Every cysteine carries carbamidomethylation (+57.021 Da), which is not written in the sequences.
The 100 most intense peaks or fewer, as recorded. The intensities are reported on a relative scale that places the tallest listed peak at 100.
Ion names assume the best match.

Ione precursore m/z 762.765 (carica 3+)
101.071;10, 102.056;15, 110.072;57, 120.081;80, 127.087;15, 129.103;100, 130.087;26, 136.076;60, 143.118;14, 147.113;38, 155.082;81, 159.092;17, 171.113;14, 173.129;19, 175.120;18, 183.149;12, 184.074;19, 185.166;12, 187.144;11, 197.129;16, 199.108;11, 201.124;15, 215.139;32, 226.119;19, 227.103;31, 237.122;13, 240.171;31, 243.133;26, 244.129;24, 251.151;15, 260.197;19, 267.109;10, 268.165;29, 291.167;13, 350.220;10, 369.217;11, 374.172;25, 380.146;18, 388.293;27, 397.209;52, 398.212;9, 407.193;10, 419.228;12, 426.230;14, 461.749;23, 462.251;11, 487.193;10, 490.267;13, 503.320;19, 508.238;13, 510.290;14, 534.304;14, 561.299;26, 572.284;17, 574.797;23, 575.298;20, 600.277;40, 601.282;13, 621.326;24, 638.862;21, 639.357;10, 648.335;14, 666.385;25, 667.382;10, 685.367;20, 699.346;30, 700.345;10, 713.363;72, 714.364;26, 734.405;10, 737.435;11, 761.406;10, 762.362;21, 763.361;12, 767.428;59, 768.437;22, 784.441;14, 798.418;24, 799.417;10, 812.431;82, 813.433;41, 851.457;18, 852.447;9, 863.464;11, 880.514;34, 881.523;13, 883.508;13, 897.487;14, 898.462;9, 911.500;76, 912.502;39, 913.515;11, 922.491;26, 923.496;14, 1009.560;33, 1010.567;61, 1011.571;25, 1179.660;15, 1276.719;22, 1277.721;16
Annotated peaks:
ion	m/z
y1	147.11
y2	260.20
y3	388.29
y4	503.32
y5	666.39
y6	767.43
y7	880.51
y8	1009.56
y10	1179.66
y11	1276.72
y11 2+	638.86
b2	171.11
b5	600.28
b6	713.36
b7	812.43
b8	911.50
b9	1010.57
y1-H2O	129.10
y1-NH3	130.09
a2	143.12
a5	572.28
a6	685.37
a7	784.44
a8	883.51
internal PGI	268.17
internal HLV	350.22
internal TYD	380.15
internal PGIE	397.21
internal YDK	407.19
internal GYEH	487.19
internal TYDK	508.24
internal PGIEI	510.29
immonium E	102.06
immonium H	110.07
immonium Y	136.08
internal PGIE isotope	398.21
b5 isotope	601.28
b6 isotope	714.36
y6 isotope	768.44
b7 isotope	813.43
y7 isotope	881.52
b8 isotope	912.50
b9 isotope	1011.57
y11 isotope	1277.72
Leading candidate: IGYEHLVVVPGIEITYDKIK
How sure: near certain
Could also be: none
Mods: none
Elemental formula: C108H172N24O30
Share of listed intensity explained: 56%
Bond coverage: 15 of 19
Protein: Uncharacterized protein (NCU07112, Q7S663)
Location: 139-158
Order not fixed by the main ion series: I1-G2, Y3-H5, G11-I12

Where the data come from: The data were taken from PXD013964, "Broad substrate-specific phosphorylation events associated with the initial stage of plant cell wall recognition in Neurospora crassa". Sampled organism(s): Neurospora crassa. Sample details: strain: FGSC 2489; genotype: wild type; medium: Vogel's salts, pre-grown on 2% sucrose; treatment: D-galacturonic acid + L-rhamnose; dose: 1 mM each; time: 2 minute. Digestion: trypsin. Spectrometer: Q Exactive.